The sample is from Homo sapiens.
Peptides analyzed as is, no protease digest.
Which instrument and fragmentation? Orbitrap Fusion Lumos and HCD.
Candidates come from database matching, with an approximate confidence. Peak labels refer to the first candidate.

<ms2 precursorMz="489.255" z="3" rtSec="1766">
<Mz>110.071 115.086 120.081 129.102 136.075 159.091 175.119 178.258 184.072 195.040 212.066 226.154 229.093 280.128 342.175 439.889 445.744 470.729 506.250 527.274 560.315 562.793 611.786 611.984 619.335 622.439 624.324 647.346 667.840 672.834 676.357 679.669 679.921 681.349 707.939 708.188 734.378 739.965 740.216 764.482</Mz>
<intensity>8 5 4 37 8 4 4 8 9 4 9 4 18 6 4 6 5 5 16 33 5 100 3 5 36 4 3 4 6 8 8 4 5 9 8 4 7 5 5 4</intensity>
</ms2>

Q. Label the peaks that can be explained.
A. 136.075 (Imm-Y) | 212.066 (b2-NH3) | 229.093 (b2) | 342.175 (b3) | 445.744 (y8++) | 527.274 (y9++) | 560.315 (y5) | 562.793 (y10++) | 619.335 (y11++) | 647.346 (y6) | 676.357 (y12++) | 734.378 (y7)

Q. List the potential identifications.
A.
* NNIAYRSSSANRL (confidence 0.99)